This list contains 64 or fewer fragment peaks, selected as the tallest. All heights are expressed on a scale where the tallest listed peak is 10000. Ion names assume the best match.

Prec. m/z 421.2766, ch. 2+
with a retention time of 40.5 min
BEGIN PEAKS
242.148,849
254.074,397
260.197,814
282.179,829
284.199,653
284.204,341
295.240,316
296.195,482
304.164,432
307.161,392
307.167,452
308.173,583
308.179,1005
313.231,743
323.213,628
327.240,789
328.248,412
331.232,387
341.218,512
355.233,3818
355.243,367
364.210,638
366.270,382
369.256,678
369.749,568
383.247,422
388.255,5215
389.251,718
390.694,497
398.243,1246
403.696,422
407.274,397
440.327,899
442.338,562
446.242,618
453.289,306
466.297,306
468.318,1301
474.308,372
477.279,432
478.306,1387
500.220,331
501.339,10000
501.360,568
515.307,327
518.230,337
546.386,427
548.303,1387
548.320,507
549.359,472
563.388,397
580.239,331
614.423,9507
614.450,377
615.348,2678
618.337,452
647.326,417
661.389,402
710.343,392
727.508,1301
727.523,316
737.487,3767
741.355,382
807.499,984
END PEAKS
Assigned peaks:
| m/z | ion |
|---|---|
| 260.197 | y2 |
| 331.232 | y3 |
| 388.255 | y4 |
| 501.339 | y5 |
| 614.423 | y6 |
| 727.508 | y7 |
| 341.218 | b3 |
| 242.148 | internal LGA |
| 284.199 | internal LLG |
| 355.233 | internal LLGA |
Best match: NLLLGAIK
Probability correct: 0.99
Chemical formula: C39H72N10O10
Backbone bonds with an ion: 6 of 7
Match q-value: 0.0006
Observed mass: 840.539 Da

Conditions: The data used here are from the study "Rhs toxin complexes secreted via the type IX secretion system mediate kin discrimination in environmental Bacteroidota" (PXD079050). Sample from Chryseobacterium nematophagum. Conditions of this sample: material: culture supernatant (secreted proteins); genotype: wild type; time: overnight culture; extract: TCA precipitation. The digesting enzyme was trypsin. Measurements were performed with timsTOF HT as the instrument.